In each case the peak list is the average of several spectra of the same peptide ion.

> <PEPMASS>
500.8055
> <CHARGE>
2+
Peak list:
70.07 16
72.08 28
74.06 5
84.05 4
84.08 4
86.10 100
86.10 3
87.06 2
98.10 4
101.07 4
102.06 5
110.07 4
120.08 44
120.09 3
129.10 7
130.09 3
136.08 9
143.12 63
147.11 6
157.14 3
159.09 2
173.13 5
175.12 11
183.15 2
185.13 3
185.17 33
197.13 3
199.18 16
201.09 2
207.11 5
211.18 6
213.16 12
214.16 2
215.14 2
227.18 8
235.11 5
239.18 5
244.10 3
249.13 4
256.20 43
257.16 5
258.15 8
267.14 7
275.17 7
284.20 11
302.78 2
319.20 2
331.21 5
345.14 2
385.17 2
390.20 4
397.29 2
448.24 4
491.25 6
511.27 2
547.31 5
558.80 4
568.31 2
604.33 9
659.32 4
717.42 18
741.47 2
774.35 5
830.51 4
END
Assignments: Imm-L/I at 86.10, a(1) at 143.12, a(2) at 256.20, y(6) at 717.42, internal LL-CO at 199.18, b(2) at 284.20, y(5) at 604.33, y(2)-NH3 at 258.15, internal LL at 227.18, y(2) at 275.17, y(1)-H2O at 129.10, y(4) at 491.25, y(1) at 147.11, Imm-T at 74.06, y(2)-H2O at 257.16, Imm-Q-NH3 at 84.05, y(3) at 390.20, y(7) at 830.51, Imm-Q at 101.07, Imm-K-NH3 at 84.08, internal DQ at 244.10, y(1)-NH3 at 130.09, internal LT-H2O at 197.13, internal TDQ at 345.14, internal LT at 215.14, b(3) at 397.29
Proposed peptide: [+57.0215]-LLLLTDQK
Reliability: very strong
Modified residues: carbamidomethylation on the N-terminus | Formula: C45H81N11O14 | Monoisotopic mass: 999.5964 Da | Bonds covered: 7 of 7 | Taxon: Escherichia coli

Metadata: The sample was taken from Escherichia coli. Acquired with HCD fragmentation.